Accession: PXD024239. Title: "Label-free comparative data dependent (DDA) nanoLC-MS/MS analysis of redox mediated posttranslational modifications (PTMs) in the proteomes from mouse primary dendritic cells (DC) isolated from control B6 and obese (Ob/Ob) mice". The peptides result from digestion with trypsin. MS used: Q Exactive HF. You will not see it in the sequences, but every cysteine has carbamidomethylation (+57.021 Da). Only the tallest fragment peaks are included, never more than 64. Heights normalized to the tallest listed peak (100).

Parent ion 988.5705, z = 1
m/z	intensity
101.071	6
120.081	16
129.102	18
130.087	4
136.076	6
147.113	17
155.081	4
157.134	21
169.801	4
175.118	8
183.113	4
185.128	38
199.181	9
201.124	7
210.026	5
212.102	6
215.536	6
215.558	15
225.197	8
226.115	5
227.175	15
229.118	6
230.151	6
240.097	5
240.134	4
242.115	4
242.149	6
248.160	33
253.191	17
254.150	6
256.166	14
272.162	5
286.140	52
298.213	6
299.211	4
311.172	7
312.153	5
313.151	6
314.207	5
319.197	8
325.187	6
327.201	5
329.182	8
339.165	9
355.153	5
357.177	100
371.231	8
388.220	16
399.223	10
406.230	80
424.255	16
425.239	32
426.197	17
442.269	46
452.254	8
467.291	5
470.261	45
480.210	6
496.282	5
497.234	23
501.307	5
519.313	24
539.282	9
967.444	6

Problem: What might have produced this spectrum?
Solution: ALGDLISATK
Confidence in the match: 99%

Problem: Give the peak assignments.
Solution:
b4 357.18
y4 406.23
internal LGD 286.14
a5 442.27
b5 470.26
b2 185.13
y2 248.16
y5 519.31
a2 157.13
y1-H2O 129.10
y1 147.11
y4-H2O 388.22
internal LI 227.18
internal LGDL 399.22
internal LI-CO 199.18
a4 329.18
b5-H2O 452.25
y3 319.20
internal IS 201.12
b3 242.15
internal DL 229.12
y2-H2O 230.15
internal ISA-H2O 254.15
internal ISA 272.16
y5-H2O 501.31
internal LIS 314.21
internal IS-H2O 183.11

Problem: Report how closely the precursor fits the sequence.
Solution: +3.2 ppm, based on a calculated m/z of 988.5673.

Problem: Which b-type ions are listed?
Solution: b2, b3, b4 and b5.

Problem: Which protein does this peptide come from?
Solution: Talin-1 (Tln1, P26039), residues 2090 to 2099.

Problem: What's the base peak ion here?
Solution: m/z 357.177 is due to b4, that is, the first 4 residues (ALGD), charge 1+.